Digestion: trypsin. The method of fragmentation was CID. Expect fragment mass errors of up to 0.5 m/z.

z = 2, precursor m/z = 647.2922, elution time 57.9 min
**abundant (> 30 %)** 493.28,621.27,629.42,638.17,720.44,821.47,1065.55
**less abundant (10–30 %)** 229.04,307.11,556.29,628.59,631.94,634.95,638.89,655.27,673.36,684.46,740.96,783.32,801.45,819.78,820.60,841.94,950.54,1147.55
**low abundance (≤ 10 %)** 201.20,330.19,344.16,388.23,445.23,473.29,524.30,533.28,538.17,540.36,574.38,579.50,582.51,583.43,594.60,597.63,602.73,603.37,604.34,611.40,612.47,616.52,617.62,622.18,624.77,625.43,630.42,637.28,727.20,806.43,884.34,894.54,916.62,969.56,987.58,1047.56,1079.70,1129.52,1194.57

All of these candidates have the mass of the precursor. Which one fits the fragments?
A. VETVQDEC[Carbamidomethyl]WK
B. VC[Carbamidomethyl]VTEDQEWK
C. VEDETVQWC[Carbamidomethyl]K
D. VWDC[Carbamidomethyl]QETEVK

The answer is C.

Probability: 99%
Annotated peaks:
307.11	y2
493.28	y3
621.27	y4
720.44	y5
821.47	y6
950.54	y7
1065.55	y8
533.28	y8++
1194.57	y9
229.04	b2
344.16	b3
473.29	b4
574.38	b5
673.36	b6
801.45	b7
987.58	b8
1147.55	b9
603.37	y4-H2O
604.34	y4-NH3
1047.56	y8-H2O
524.30	y8-H2O++
556.29	b5-H2O
655.27	b6-H2O
783.32	b7-H2O
969.56	b8-H2O
1129.52	b9-H2O
201.20	a2
445.23	a4
638.17	parent-H2O++
622.18	y4 iso1